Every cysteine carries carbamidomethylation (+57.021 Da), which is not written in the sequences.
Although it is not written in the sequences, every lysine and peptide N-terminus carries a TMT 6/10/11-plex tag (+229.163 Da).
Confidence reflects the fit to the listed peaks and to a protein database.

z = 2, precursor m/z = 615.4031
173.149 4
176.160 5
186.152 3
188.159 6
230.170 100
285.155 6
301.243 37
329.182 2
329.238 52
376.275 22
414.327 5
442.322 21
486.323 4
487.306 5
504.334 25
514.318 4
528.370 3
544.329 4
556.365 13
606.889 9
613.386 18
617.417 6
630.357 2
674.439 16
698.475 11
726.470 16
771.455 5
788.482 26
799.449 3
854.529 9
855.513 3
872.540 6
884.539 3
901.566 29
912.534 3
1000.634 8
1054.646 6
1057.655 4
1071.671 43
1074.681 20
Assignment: VINGIQK
Match confidence: secure
Modifications: only the fixed ones
Monoisotopic mass: 1228.7909 Da
Precursor error: +0.6 ppm
Matched intensity: 78%
Bond coverage: 6 of 6
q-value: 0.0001
Neutral mass: 1228.792 Da
Peak annotations: {"230.170": "cleaved tag", "329.238": "b1", "301.243": "a1", "901.566": "y6", "788.482": "y5", "504.334": "y2", "376.275": "y1", "442.322": "b2", "613.386": "b4", "674.439": "y4", "726.470": "b5", "556.365": "b3", "698.475": "a5", "854.529": "b6", "606.889": "parent-NH3^2", "285.155": "int ING", "617.417": "y3", "414.327": "a2", "487.306": "y2-NH3", "771.455": "y5-NH3", "486.323": "y2-H2O", "528.370": "a3", "884.539": "y6-NH3"}

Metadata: Taxon: Drosophila melanogaster. Digest: trypsin. MS2 spectra: HCD, acquired on Orbitrap Fusion.